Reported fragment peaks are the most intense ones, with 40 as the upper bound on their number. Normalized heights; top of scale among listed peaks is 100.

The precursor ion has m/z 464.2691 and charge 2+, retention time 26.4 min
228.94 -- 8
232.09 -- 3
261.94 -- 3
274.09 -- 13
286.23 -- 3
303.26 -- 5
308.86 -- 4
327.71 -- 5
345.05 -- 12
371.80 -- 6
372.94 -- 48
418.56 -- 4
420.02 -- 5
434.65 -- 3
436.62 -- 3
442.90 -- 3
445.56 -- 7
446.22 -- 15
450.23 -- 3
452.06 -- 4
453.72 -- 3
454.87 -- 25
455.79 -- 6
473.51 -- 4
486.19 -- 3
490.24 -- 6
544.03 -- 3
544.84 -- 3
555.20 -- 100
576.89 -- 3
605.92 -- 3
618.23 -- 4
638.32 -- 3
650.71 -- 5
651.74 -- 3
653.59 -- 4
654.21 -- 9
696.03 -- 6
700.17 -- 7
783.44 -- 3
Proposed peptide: SGEVPILGR
Confidence: 0.95
Alternatives: none
Molecular formula: C40H70N12O13; Theoretical neutral mass: 926.5185 Da; Explained intensity: 61%; Bond coverage: 5 of 8
Identified fragments: y5+ 555.20 | b4+ 372.94 | precursor-H2O++ 454.87 | b3+ 274.09 | y3+ 345.05 | y6+ 654.21 | b5-H2O+ 452.06 | y7+ 783.44 | y2+ 232.09

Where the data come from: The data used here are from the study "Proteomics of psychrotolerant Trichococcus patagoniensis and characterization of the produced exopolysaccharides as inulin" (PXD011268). Species sampled: Trichococcus patagoniensis. Sample details: strain: DSM 18806T; material: cells; treatment: growth at 0 °C; extract: French press lysate, in-gel tryptic digest; fraction: gel slice a. The peptides result from digestion with trypsin. The spectra come from LTQ Orbitrap, and fragmentation was by CID. Fragments were measured at unit resolution, so match them within 0.5 m/z.